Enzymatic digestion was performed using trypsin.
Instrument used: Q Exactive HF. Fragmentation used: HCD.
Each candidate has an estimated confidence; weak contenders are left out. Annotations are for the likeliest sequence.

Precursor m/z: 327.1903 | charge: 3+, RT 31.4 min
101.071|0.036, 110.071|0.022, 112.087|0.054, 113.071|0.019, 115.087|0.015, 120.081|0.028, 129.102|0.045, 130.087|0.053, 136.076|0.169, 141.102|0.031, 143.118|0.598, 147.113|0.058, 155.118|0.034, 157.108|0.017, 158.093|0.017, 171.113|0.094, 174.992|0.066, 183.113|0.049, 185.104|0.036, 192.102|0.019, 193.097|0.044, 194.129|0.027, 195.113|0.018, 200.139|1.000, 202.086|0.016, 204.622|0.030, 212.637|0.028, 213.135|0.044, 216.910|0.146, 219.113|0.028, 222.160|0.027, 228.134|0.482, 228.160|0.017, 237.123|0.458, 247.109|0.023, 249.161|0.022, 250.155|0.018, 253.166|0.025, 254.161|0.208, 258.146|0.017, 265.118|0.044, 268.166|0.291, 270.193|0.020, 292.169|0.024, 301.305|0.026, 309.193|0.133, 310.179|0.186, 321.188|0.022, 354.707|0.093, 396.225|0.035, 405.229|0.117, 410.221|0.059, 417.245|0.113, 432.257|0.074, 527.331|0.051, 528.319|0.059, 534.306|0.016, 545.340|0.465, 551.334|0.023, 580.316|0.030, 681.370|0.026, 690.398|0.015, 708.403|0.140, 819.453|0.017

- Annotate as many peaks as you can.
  {"147.113": "y1 +K", "432.257": "y3 +RE", "545.340": "y4 +L", "708.403": "y5 +Y", "354.707": "y5²⁺", "405.229": "y6²⁺ +T", "171.113": "b2 +GL", "129.102": "y1-H2O", "130.087": "y1-NH3", "258.146": "y2-H2O", "527.331": "y4-H2O", "528.319": "y4-NH3", "690.398": "y5-H2O", "396.225": "y6-H2O²⁺", "143.118": "a2", "321.188": "parent-H2O³⁺", "534.306": "TYLR internal", "112.087": "imm R-NH3", "136.076": "imm Y"}

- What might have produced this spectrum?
  GLTYLREK - 99%